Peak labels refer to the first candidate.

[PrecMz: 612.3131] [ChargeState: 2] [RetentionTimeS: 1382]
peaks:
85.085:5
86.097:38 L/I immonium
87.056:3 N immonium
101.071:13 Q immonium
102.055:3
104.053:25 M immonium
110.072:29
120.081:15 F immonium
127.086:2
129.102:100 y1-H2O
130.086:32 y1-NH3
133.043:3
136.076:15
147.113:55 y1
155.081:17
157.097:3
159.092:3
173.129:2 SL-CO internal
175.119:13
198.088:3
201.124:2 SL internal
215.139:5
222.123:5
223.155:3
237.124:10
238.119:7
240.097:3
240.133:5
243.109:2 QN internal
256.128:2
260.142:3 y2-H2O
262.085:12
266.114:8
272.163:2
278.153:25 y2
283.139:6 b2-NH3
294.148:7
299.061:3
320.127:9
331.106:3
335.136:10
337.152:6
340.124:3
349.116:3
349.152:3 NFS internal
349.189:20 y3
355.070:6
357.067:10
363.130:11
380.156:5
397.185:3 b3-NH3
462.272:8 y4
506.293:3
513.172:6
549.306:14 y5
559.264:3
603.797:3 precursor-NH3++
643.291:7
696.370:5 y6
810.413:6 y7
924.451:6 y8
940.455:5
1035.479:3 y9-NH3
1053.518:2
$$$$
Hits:
- [+43.0058]-KQNNFSLAMK 99%
Modified residues: carbamylation on the N-terminus | Formula: C52H86N16O16S | Monoisotopic mass: 1222.6128 Da | Bond coverage: 8 of 9 | Protein's organism: Homo sapiens | Neutral mass: 1222.612 Da | Order not fixed by the main ion series: K1-Q2

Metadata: The sample was sourced from Homo sapiens. Sample details: material: lung tissue; clinical group: lung squamous cell carcinoma tumor; method: label-free LC-MS/MS, Q Exactive, basic reversed-phase fractionation; fraction: bRPLC fraction 06. The digest was prepared with trypsin. Method used for fragmentation: HCD.